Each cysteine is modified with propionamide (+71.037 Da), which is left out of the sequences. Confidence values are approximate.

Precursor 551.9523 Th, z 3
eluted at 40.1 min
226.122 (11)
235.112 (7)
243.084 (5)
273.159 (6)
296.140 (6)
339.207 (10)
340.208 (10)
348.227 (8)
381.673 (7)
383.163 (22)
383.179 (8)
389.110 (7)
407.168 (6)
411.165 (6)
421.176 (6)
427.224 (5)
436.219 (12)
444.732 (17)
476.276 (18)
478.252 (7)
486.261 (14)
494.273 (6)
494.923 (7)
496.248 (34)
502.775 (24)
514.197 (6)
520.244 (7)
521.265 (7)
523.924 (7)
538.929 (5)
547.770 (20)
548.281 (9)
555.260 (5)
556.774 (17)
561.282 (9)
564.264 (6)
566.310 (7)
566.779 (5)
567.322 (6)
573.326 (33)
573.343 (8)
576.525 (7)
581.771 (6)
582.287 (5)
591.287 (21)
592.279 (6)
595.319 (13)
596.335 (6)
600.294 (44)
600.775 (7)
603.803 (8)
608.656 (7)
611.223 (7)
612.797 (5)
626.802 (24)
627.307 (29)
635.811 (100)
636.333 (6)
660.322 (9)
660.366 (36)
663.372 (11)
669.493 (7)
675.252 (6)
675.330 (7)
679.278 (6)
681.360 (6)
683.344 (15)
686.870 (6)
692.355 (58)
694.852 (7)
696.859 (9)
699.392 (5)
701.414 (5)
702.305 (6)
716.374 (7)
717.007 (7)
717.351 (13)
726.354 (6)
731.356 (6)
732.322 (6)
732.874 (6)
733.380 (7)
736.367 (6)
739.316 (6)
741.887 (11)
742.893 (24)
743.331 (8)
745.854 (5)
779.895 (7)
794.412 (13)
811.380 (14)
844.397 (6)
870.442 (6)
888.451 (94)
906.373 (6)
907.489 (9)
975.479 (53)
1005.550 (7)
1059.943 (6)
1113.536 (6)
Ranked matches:
1. GNVLASHSPMSPESIK - confident
Error: +9.6 ppm
Explained intensity: 49%
Backbone bonds with an ion: 10 of 15
Taxon: Homo sapiens
Observed mass: 1652.835 Da
Labelled peaks: 436.219 [y(8)-NH3^2], 444.732 [y(8)^2], 476.276 [y(4)], 547.770 [y(10)-H2O^2], 556.774 [y(10)^2], 573.326 [y(5)], 591.287 [y(11)-H2O^2], 600.294 [y(11)^2], 626.802 [y(12)-H2O^2], 627.307 [y(12)-NH3^2], 635.811 [y(12)^2], 660.366 [y(6)], 683.344 [y(13)-H2O^2], 692.355 [y(13)^2], 732.874 [y(14)-H2O^2], 733.380 [y(14)-NH3^2], 741.887 [y(14)^2], 745.854 [b(15)-NH3^2], 870.442 [y(8)-H2O], 888.451 [y(8)], 975.479 [y(9)]

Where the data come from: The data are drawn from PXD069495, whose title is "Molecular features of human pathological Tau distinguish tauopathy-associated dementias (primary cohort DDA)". Sampled organism(s): Homo sapiens. Conditions of this sample: material: cerebral cortex; clinical group: chronic traumatic encephalopathy; extract: sarkosyl-insoluble fraction. Proteolysis: trypsin. The instrument was timsTOF Pro.